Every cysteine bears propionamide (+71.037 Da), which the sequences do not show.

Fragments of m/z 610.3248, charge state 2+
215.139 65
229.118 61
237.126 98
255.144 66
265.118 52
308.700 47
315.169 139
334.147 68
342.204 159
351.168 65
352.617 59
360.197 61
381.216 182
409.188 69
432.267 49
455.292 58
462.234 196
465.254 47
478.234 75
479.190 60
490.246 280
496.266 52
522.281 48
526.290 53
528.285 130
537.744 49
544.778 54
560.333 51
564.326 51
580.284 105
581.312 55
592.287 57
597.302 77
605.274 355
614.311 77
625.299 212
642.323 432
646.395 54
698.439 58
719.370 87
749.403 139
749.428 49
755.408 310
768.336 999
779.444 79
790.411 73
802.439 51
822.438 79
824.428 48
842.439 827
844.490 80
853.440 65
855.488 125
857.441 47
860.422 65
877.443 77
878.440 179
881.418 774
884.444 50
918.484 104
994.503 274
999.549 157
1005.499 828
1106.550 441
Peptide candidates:
1) ITYSINFFSK (0.99)
Mods: none
Protein match: 4'-phosphopantetheine phosphatase (PANK4, Q9NVE7)
Position in protein: 336-345
Neutral mass: 1218.635 Da
Cleavage: one end was not made by the enzyme
Order not shown by the fragments: F8-K10
Marked peaks:
mz,ion
215.139,b2
381.216,y3
409.188,internal NFF
462.234,internal SINF
528.285,y4
544.778,y9-H2O++
625.299,y5-NH3
642.323,y5
755.408,y6
824.428,y7-H2O
842.439,y7
1005.499,y8
1106.550,y9

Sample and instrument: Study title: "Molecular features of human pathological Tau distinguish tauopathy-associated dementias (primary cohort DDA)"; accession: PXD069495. The sample was taken from Homo sapiens. Experimental condition: material: cerebral cortex; clinical group: Alzheimer disease; extract: sarkosyl-insoluble fraction. Proteolysis was carried out with trypsin. The mass spectrometer was timsTOF Pro.